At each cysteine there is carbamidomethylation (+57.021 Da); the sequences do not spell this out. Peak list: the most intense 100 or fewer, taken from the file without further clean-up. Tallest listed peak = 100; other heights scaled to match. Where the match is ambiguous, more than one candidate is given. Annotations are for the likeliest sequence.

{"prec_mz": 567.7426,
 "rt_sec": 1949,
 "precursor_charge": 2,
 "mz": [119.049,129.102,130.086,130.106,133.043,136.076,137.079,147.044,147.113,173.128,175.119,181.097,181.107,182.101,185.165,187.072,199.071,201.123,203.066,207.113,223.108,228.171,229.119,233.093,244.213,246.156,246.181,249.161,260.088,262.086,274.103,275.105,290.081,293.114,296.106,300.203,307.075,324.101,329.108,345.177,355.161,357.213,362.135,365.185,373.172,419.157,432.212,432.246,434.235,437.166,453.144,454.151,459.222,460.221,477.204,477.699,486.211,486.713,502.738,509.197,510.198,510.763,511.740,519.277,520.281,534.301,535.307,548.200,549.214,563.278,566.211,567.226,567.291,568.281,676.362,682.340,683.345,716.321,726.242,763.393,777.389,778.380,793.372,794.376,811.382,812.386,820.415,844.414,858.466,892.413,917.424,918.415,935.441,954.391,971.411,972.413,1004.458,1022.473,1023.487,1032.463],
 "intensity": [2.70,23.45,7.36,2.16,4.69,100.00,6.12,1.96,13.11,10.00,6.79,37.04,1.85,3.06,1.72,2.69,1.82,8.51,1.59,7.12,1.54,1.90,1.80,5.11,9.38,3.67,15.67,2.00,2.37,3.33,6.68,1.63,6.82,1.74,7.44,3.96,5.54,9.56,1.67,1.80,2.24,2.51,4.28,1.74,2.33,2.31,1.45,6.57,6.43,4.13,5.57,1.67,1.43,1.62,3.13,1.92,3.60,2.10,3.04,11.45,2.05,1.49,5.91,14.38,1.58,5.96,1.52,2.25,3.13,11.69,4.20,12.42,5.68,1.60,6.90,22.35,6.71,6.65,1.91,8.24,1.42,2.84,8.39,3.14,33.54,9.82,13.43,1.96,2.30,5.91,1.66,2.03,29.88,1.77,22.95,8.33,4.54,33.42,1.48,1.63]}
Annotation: 147.113 y_1+ +K, 246.181 y_2+ +V, 432.246 y_4+ +GE, 519.277 y_5+ +S, 682.340 y_6+ +Y, 811.382 y_7+ +E, 971.411 y_8+ +C, 486.211 y_8++, 324.101 b_2+ +YC, 453.144 b_3+ +E, 129.102 y_1-H2O+, 130.086 y_1-NH3+, 228.171 y_2-H2O+, 357.213 y_3-H2O+, 793.372 y_7-H2O+, 954.391 y_8-NH3+, 477.204 y_8-H2O++, 477.699 y_8-NH3++, 296.106 a_2+, 187.072 internal GE, 201.123 internal EV-CO, 229.119 internal EV, 262.086 internal CE-CO, 274.103 internal SGE, 275.105 internal EY-H2O, 290.081 internal CE, 293.114 internal EY, 373.172 internal SGEV, 437.166 internal EYSG, 133.043 imm C(cam), 136.076 imm Y, 130.106 y_1-H2O+ iso1, 137.079 imm Y iso1, 454.151 b_3+ iso1, 486.713 y_8++ iso1, 520.281 y_5+ iso1, 683.345 y_6+ iso1, 794.376 y_7-H2O+ iso1, 812.386 y_7+ iso1, 972.413 y_8+ iso1
Best hit: YCEYSGEVK
Assignment confidence: almost certain, 99%
Formula: C49H71N11O18S
Precursor error: +0.6 ppm
Intensity explained: 54%
Backbone bonds with an ion: 7 of 8
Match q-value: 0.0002
Protein: Rab family GTPase (EHI_042250, A0A8U0WPF2)
Protein positions: 36-44
Organism: Entamoeba histolytica
Measured neutral mass: 1133.471 Da
Residues the ladder does not order: G6-E7

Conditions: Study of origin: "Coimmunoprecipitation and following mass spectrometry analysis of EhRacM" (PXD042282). The analysed material came from Entamoeba histolytica HM-1:IMSS. Recorded for this sample: strain: HM-1:IMSS; material: trophozoites; genotype: empty vector (pEhEx-HA mock); treatment: DSP crosslinking; medium: BIS medium; extract: anti-HA co-immunoprecipitation eluate. Protein cleavage by trypsin. Tandem mass spectra were obtained on Orbitrap Fusion Lumos.